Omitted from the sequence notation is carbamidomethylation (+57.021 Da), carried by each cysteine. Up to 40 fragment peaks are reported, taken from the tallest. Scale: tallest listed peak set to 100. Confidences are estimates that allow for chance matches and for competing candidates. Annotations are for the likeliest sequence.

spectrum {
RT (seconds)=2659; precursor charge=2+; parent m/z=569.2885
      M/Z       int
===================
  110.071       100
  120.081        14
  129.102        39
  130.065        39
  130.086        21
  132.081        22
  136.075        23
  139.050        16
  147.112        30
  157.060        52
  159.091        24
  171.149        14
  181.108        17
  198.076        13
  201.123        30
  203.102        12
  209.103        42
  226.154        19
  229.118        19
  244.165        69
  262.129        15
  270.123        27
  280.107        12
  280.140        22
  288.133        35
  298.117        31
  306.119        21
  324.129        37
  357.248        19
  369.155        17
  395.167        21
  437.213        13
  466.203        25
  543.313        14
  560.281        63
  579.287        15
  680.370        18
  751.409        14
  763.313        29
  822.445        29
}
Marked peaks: 110.071 imm(H); 244.165 y(2); 560.281 precursor-H2O++; 209.103 internal AH; 129.102 y(1)-H2O; 324.129 internal HAD; 288.133 a(2); 298.117 b(2)-H2O; 147.112 y(1); 201.123 internal DL-CO; 763.313 b(7)-H2O; 822.445 y(8); 159.091 imm(W); 280.140 internal AAH; 395.167 internal AHAD; 130.086 y(1)-NH3; 226.154 y(2)-H2O; 357.248 y(3); 229.118 internal DL; 680.370 y(6); 181.108 internal AH-CO; 369.155 b(3)-H2O; 543.313 y(5); 751.409 y(7); 437.213 internal HADL
ID: EWAAHADLPK (confidence 0.99)
Chemical formula: C52H76N14O15
Theoretical neutral mass: 1136.5615 Da
Error: +0.9 ppm
Share of listed intensity explained: 71%
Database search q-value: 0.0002
From protein: Citrate synthase (bma-cts-1, A0A0H5S3C9)
Observed mass: 1136.562 Da

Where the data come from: Source species: Brugia malayi. Conditions of this sample: material: microfilariae; time: microfilariae; treatment: PNGase F deglycosylation in 18O water; extract: total tryptic peptides (no enrichment). Protein digestion was performed with trypsin. Tandem mass spectra were obtained on Q Exactive by means of HCD fragmentation.